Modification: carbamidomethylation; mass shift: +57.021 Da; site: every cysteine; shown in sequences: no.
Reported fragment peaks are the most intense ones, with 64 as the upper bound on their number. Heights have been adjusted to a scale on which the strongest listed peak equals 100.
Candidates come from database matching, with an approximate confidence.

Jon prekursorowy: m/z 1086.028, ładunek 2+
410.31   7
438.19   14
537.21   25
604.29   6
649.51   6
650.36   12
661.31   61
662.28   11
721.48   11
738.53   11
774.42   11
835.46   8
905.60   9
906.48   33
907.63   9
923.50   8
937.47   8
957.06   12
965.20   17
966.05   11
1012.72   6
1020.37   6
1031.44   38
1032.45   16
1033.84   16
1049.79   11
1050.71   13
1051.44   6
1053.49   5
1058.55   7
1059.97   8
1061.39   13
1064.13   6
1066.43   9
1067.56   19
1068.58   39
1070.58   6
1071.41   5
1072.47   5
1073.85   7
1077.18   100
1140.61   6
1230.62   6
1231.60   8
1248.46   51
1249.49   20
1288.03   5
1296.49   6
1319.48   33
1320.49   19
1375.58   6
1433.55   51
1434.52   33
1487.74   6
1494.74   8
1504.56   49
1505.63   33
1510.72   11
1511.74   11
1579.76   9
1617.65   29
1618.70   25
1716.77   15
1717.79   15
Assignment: QIGGVVLANACGPCIGQWDR
Confidence: 99%
Lower-ranked matches: nothing close
Modified residues: only the fixed ones
Elemental formula: C92H147N29O28S2
Intensity explained: 73%
Backbone bonds with an ion: 10 of 19
Residues the ladder does not order: Q1-V5, C11-G12, P13-C14, Q17-R20
Assignments:
| m/z | ion |
|---|---|
| 604.29 | y4 |
| 661.31 | y5 |
| 774.42 | y6 |
| 1031.44 | y8 |
| 1248.46 | y10 |
| 1319.48 | y11 |
| 1433.55 | y12 |
| 1504.56 | y13 |
| 1617.65 | y14 |
| 1716.77 | y15 |
| 738.53 | b8 |
| 923.50 | b10 |
| 1140.61 | b12 |
| 1510.72 | b15 |
| 438.19 | b5-NH3 |
| 537.21 | b6-NH3 |
| 649.51 | b7-H2O |
| 650.36 | b7-NH3 |
| 721.48 | b8-NH3 |
| 835.46 | b9-NH3 |
| 906.48 | b10-NH3 |
| 1066.43 | b11-NH3 |
| 1077.18 | precursor-H2O^2+ |
| 662.28 | y5 iso1 |
| 907.63 | b10-NH3 iso1 |
| 1032.45 | y8 iso1 |
| 1249.49 | y10 iso1 |
| 1320.49 | y11 iso1 |
| 1434.52 | y12 iso1 |
| 1505.63 | y13 iso1 |
| 1511.74 | b15 iso1 |
| 1618.70 | y14 iso1 |
| 1717.79 | y15 iso1 |

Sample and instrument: Source organism: Magallana gigas. Sample details: material: gill mitochondria; extract: phosphoprotein-enriched mitochondrial proteins. enzyme=trypsin. Fragment m/z values are accurate only to about 0.5.